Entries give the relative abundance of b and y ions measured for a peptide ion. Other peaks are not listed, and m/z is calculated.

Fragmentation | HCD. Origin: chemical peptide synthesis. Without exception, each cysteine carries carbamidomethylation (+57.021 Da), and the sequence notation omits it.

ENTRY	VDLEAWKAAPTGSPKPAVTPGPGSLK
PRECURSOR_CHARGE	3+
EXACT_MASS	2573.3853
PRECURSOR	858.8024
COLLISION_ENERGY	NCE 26
M/Z,abundance,Annotation
1590.885,40,y17
1551.817,30,b15
1392.785,20,y15
1326.669,200,b13
1248.731,90,y13
1239.637,30,b12
1214.647,30,b25^2+
1182.615,40,b11
1180.652,20,y24^2+
1158.105,30,b24^2+
1151.678,30,y12
1124.110,50,y23^2+
1114.589,10,b23^2+
1059.589,200,y22^2+
1037.552,60,b21^2+
1024.070,390,y21^2+
1023.583,999,y11
984.515,300,b9
960.515,110,b19^2+
931.031,500,y20^2+
926.531,70,y10
913.478,150,b8
909.991,10,b18^2+
866.983,749,y19^2+
855.493,80,y9
842.441,40,b7
831.465,280,y18^2+
824.938,30,b16^2+
795.946,370,y17^2+
776.412,30,b15^2+
756.425,160,y8
747.420,10,y16^2+
714.346,190,b6
696.896,30,y15^2+
668.385,30,y14^2+
663.838,20,b13^2+
655.377,410,y7
624.869,150,y13^2+
576.343,30,y12^2+
558.325,30,y6
528.266,210,b5
512.295,140,y11^2+
501.303,80,y5
457.229,130,b4
404.250,10,y4
347.229,30,y3
328.187,130,b3
260.197,50,y2
215.103,80,b2
147.113,80,y1

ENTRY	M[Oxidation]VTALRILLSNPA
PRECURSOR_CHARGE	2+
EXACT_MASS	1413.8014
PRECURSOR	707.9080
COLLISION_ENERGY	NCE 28
M/Z,abundance,Annotation
1228.708,450,b11
1168.705,80,y11
1114.665,110,b10
1067.657,30,y10
1027.633,160,b9
996.620,20,y9
914.549,140,b8
883.536,20,y8
801.465,40,b7
688.381,20,b6
663.384,10,b12^2+
614.858,30,b11^2+
557.836,30,b10^2+
514.320,70,b9^2+
501.267,40,y5
457.778,60,b8^2+
419.196,10,b4
401.236,20,b7^2+
388.183,40,y4
348.159,40,b3
301.151,100,y3
247.111,90,b2
187.108,999,y2

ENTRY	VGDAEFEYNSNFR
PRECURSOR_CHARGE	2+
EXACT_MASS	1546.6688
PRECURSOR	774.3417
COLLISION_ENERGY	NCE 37
M/Z,abundance,Annotation
1448.608,80,y12
1391.586,50,y11
1276.559,140,y10
1205.522,350,y9
1076.480,999,y8
929.411,759,y7
800.369,779,y6
637.305,350,y5
523.262,190,y4
472.204,40,b5
436.230,70,y3
343.161,90,b4
322.187,90,y2
272.124,619,b3
175.119,180,y1
157.097,120,b2

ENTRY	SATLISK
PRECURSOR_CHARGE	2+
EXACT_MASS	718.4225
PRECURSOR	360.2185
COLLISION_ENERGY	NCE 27
M/Z,abundance,Annotation
632.398,170,y6
561.361,999,y5
460.313,310,y4
373.208,20,b4
347.229,529,y3
281.184,30,y5^2+
260.124,80,b3
234.145,679,y2
230.660,20,y4^2+
159.076,509,b2
147.113,160,y1

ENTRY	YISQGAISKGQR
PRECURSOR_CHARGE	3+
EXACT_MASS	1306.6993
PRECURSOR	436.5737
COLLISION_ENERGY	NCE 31
M/Z,abundance,Annotation
816.469,300,y8
759.447,70,y7
688.410,589,y6
620.304,30,b6
575.326,999,y5
572.825,100,y11^2+
549.267,90,b5
516.283,759,y10^2+
492.245,330,b4
488.294,470,y4
472.767,80,y9^2+
408.738,200,y8^2+
380.227,50,y7^2+
364.187,320,b3
360.199,180,y3
344.709,60,y6^2+
303.178,10,y2
288.167,20,y5^2+
277.155,140,b2
175.119,90,y1

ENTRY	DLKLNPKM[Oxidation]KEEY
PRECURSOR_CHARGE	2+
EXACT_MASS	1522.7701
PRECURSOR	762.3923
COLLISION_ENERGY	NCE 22
M/Z,abundance,Annotation
1213.661,30,b10
1167.571,90,y9
1084.618,50,b9
1054.487,130,y8
940.444,250,y7
843.392,20,y6
809.488,40,b7
715.297,40,y5
704.879,410,y11^2+
671.855,999,b11^2+
648.337,190,y10^2+
607.334,280,b10^2+
584.340,190,b5
568.261,30,y4
542.813,60,b9^2+
470.297,160,b4
440.166,20,y3
357.213,70,b3
311.124,20,y2
182.081,20,y1

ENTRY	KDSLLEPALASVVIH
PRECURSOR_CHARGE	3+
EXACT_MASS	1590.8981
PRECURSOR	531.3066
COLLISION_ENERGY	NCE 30
M/Z,abundance,Annotation
1125.615,10,b11
1038.583,40,b10
967.546,230,b9
906.541,120,y9
854.462,999,b8
809.488,120,y8
738.451,390,y7
686.372,959,b6
662.380,20,b13^2+
625.367,829,y6
563.311,20,b11^2+
557.329,230,b5
554.330,729,y5
519.795,20,b10^2+
484.277,50,b9^2+
467.298,200,y4
453.774,619,y9^2+
444.245,110,b4
427.735,140,b8^2+
392.216,260,b7^2+
369.729,60,y7^2+
368.229,250,y3
343.690,50,b6^2+
313.187,50,y6^2+
279.168,20,b5^2+
277.668,30,y5^2+
269.161,340,y2
244.129,50,b2
234.152,20,y4^2+
156.077,490,y1

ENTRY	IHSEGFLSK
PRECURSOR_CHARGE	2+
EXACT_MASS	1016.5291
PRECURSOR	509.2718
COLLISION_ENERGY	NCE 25
M/Z,abundance,Annotation
784.399,53,b7
767.393,999,y7
680.361,53,y6
452.730,999,y8^2+
251.150,526,b2
234.145,105,y2
147.113,210,y1

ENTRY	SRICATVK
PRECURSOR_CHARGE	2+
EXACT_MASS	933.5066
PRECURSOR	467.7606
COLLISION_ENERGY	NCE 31
M/Z,abundance,Annotation
788.408,649,b7
691.381,120,y6
689.340,999,b6
588.292,320,b5
578.297,70,y5
517.255,120,b4
418.266,20,y4
357.224,30,b3
347.229,50,y3
345.174,200,b6^2+
294.650,70,b5^2+
259.131,50,b4^2+
246.181,230,y2
244.140,50,b2
147.113,829,y1

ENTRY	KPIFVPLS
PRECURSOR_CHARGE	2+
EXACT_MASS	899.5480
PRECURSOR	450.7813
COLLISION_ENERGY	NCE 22
M/Z,abundance,Annotation
795.513,460,b7
682.429,80,b6
585.376,999,b5
486.307,60,b4
415.255,40,y4
398.260,60,b7^2+
341.718,659,b6^2+
339.239,50,b3
316.187,300,y3
293.192,20,b5^2+
226.155,20,b2
219.134,30,y2
106.050,230,y1

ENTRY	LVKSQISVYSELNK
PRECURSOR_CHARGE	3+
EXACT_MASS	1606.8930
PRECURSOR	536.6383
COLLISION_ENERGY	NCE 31
M/Z,abundance,Annotation
1267.653,30,y11
939.478,310,y8
855.530,90,b8
852.446,330,y7
756.461,160,b7
753.378,999,y6
747.912,50,y13^2+
698.378,140,y12^2+
669.429,130,b6
590.314,589,y5
556.345,260,b5
503.282,130,y4
428.287,30,b4
378.734,100,b7^2+
377.193,80,y6^2+
374.240,170,y3
335.218,10,b6^2+
278.676,40,b5^2+
261.156,310,y2
213.160,120,b2
147.113,60,y1

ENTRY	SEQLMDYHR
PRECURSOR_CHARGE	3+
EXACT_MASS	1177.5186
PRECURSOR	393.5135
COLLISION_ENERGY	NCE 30
M/Z,abundance,Annotation
834.393,200,y6
721.309,919,y5
704.292,50,b6
590.268,999,y4
475.241,789,y3
417.700,80,y6^2+
361.158,270,y5^2+
345.140,100,b3
312.178,410,y2
295.638,180,y4^2+
238.124,290,y3^2+
217.082,330,b2
175.119,490,y1
156.593,60,y2^2+

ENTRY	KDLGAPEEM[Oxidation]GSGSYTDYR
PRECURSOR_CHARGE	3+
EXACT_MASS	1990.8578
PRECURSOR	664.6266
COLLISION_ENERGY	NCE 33
M/Z,abundance,Annotation
1281.505,30,y11
1152.463,60,y10
1131.499,20,b11
1044.467,20,b10
1005.427,509,y9
948.406,230,y8
861.374,749,y7
840.410,280,b8
804.352,310,y6
754.304,60,y13^2+
717.320,390,y5
711.367,230,b7
582.325,30,b6
554.257,420,y4
494.226,50,b9^2+
485.272,719,b5
453.209,190,y3
414.235,20,b4
357.213,70,b3
338.182,999,y2
291.666,30,b6^2+
244.129,220,b2
175.119,180,y1